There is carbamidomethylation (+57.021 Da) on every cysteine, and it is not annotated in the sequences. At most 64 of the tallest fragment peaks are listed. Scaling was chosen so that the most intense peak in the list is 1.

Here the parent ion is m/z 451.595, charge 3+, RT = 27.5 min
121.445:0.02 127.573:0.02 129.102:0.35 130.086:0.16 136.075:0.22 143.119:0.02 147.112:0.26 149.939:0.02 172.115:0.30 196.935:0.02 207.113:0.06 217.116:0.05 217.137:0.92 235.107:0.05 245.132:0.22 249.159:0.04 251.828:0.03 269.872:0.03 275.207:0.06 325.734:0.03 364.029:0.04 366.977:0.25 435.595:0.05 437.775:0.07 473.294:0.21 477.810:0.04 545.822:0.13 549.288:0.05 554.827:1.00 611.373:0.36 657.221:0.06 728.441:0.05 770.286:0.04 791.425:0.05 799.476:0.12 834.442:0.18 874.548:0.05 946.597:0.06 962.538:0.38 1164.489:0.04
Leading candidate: MLYAATRATVKK
Posterior probability: 0.99
Close rivals: none close
Monoisotopic mass: 1351.7646 Da | Matched intensity: 67% | Cleavages seen: 6 of 11 | Source protein: Twinfilin-2 (TWF2, Q6IBS0) | Order not shown by the fragments: A5-V10
Fragment matches: 554.827 -> y10(2+) | 217.137 -> a2 | 611.373 -> y11(2+) | 129.102 -> y1-18 | 147.112 -> y1 | 136.075 -> imm Y | 245.132 -> b2 | 473.294 -> y9(2+) | 130.086 -> y1-17 | 545.822 -> y10-18(2+) | 437.775 -> y8(2+) | 275.207 -> y2 | 207.113 -> YA-28 internal | 874.548 -> y8 | 235.107 -> YA internal

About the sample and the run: The sample was prepared from Homo sapiens. Peptides were produced with trypsin as the protease. Which fragmentation method? HCD.